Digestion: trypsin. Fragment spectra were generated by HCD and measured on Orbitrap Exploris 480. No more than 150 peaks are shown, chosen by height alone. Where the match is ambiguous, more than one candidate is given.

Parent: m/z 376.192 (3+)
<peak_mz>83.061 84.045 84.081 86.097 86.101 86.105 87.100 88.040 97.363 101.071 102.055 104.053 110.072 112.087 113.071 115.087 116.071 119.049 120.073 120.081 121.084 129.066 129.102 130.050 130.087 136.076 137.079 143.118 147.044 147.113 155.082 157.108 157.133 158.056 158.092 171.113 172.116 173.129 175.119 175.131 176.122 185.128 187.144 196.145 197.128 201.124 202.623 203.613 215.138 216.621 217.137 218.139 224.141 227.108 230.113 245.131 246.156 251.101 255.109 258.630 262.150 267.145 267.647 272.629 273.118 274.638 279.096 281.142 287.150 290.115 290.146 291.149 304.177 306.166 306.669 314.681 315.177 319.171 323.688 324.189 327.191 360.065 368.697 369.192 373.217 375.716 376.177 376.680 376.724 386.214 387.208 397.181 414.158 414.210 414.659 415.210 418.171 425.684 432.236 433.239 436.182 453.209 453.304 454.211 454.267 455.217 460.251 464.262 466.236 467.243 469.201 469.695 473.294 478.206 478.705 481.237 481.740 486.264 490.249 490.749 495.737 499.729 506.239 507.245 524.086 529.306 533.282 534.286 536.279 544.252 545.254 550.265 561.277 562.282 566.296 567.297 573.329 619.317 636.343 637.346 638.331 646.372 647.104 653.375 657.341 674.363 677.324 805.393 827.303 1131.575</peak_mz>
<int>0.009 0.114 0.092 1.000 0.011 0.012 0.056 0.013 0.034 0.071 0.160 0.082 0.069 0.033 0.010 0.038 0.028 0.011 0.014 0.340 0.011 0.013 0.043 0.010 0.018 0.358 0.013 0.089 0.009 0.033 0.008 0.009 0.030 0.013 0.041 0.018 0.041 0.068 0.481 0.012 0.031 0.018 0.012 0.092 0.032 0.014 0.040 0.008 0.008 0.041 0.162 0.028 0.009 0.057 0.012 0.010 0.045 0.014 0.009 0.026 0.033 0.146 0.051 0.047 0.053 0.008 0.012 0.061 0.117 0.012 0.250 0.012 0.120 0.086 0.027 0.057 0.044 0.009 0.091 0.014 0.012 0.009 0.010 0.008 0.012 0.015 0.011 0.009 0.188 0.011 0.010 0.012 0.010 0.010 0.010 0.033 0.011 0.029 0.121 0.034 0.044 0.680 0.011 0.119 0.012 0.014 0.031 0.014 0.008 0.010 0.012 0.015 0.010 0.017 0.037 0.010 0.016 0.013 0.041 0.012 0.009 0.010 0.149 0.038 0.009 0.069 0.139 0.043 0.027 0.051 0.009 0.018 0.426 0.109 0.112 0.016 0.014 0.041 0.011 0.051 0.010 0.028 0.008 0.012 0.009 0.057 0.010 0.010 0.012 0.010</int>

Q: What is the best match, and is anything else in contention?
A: FRQELYDR - firm, 99%

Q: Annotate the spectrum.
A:
m/z 84.045: Imm-E-H2O
m/z 86.097: Imm-L/I
m/z 87.100: Imm-L/I 13C
m/z 88.040: Imm-D
m/z 101.071: Imm-Q
m/z 102.055: Imm-E
m/z 112.087: Imm-R-NH3
m/z 120.081: Imm-F
m/z 121.084: Imm-F 13C
m/z 136.076: Imm-Y
m/z 137.079: Imm-Y 13C
m/z 157.108: y1-H2O
m/z 158.092: y1-NH3
m/z 175.119: y1
m/z 176.122: y1 13C
m/z 216.621: b3++
m/z 227.108: y3++
m/z 251.101: int(YD-CO)
m/z 272.629: b4-NH3++
m/z 273.118: y2-NH3
m/z 279.096: int(YD)
m/z 281.142: b4++
m/z 287.150: b2-NH3
m/z 290.146: y2
m/z 291.149: y2 13C
m/z 304.177: b2
m/z 414.210: int(RQE)
m/z 415.210: b3-NH3
m/z 432.236: b3
m/z 433.239: b3 13C
m/z 436.182: y3-NH3
m/z 453.209: y3
m/z 454.211: y3 13C
m/z 455.217: y3 13C2
m/z 481.740: y7-NH3++
m/z 490.249: y7++
m/z 490.749: y7++ 13C
m/z 533.282: a4
m/z 534.286: a4 13C
m/z 544.252: b4-NH3
m/z 545.254: b4-NH3 13C
m/z 561.277: b4
m/z 562.282: b4 13C
m/z 566.296: y4
m/z 567.297: y4 13C
m/z 657.341: b5-NH3
m/z 674.363: b5
m/z 677.324: y5-H2O

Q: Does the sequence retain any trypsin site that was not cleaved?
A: Total missed: 1 (after R2).